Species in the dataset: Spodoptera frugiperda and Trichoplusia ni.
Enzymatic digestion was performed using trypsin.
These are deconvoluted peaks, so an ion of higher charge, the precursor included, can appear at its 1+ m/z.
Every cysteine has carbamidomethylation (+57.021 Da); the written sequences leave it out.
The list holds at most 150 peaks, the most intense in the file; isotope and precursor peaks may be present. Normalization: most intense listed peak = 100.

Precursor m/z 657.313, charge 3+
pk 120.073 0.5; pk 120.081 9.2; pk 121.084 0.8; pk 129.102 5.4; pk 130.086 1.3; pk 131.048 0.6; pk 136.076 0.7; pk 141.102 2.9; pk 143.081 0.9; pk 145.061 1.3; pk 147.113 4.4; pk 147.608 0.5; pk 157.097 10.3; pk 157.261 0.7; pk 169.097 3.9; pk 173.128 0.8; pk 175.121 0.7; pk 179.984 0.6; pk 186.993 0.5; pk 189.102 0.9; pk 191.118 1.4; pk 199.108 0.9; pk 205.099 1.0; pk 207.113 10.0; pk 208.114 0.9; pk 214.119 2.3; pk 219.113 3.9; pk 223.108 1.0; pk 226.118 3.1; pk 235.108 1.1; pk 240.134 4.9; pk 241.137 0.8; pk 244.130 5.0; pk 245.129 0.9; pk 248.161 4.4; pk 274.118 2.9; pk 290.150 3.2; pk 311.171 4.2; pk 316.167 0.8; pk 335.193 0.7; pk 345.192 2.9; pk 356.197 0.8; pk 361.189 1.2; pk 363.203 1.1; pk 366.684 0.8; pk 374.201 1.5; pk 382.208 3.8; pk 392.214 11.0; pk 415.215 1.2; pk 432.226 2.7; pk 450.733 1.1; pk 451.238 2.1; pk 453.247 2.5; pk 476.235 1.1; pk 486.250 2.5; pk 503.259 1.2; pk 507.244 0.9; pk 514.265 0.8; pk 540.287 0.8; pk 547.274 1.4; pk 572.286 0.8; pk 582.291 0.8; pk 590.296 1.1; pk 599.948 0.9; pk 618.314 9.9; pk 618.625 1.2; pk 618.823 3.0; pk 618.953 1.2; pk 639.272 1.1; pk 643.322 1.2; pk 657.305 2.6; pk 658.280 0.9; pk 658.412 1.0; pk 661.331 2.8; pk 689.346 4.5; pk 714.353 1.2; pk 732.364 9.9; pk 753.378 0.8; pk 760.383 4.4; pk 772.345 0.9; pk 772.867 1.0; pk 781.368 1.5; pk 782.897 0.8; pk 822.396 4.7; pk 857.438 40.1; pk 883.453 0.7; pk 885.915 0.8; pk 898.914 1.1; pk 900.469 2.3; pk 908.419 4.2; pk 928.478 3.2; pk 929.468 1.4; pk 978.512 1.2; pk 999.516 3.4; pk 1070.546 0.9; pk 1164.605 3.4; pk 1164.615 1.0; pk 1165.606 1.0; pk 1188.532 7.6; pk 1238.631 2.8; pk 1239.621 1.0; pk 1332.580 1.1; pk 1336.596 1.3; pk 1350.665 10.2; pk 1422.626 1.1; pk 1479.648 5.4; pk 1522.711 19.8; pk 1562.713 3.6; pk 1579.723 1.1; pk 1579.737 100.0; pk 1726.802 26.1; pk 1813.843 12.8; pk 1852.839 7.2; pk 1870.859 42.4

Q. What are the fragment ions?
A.
* 1579.737 = y16+
* 1870.859 = y19+
* 1726.802 = y17+
* 1522.711 = y15+
* 1813.843 = y18+
* 392.214 = y4+
* 157.097 = b2+
* 1350.665 = y13+
* 207.113 = int(SF-CO)
* 120.081 = imm. F
* 1852.839 = y19-H2O+
* 129.102 = a2+
* 244.130 = b3+
* 822.396 = y8+
* 248.161 = y2+
* 147.113 = y1+
* 219.113 = int(FA)
* 1562.713 = y16-NH3+
* 1164.605 = y11+
* 226.118 = b3-H2O+
* 374.201 = y4-H2O+
* 781.368 = y16-H2O++
* 191.118 = int(FA-CO)
* 145.061 = int(GS)
* 130.086 = y1-NH3+
* 235.108 = int(SF)
* 898.914 = y18-NH3++
* 205.099 = int(FG)
* 1165.606 = y11+ M+1
* 208.114 = int(SF-CO) M+1
* 245.129 = int(PF)
* 507.244 = y5+
* 121.084 = imm. F M+1
* 316.167 = int(PFA)
* 335.193 = y3+

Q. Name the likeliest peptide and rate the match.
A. {"VGSFGGDDASVRPFADGSTK": 0.99}

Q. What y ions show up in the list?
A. y1, y2, y3, y4, y5, y8, y11, y13, y15, y16, y17, y18 and y19.